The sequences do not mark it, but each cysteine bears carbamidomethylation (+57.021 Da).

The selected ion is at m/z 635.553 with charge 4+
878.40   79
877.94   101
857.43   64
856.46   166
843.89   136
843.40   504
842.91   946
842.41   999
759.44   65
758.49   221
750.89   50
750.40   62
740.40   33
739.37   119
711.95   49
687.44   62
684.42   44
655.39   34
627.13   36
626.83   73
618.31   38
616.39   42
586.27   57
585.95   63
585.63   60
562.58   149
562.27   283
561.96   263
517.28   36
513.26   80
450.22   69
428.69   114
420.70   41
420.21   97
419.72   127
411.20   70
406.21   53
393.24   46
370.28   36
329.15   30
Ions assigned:
m/z 750.40: y12^2+
m/z 842.41: y14^2+ +PS
m/z 562.27: y14^3+
m/z 877.94: y15^2+ +A
m/z 684.42: b6
m/z 393.24: b7^2+ +T
m/z 856.46: b8 +A
m/z 428.69: b8^2+
m/z 857.43: b8 M+1
Possible sequences:
1. GHYLNVTAPSPEEMYERAEFAK	uncertain, 60%
Neutral mass: 2538.183 Da

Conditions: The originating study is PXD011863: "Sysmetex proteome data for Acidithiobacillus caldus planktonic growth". Sample organism: Acidithiobacillus caldus. The sample: material: planktonic cells. Digestion was done with trypsin. Instrument for these spectra: LTQ Orbitrap Elite. Fragment m/z values are accurate only to about 0.5.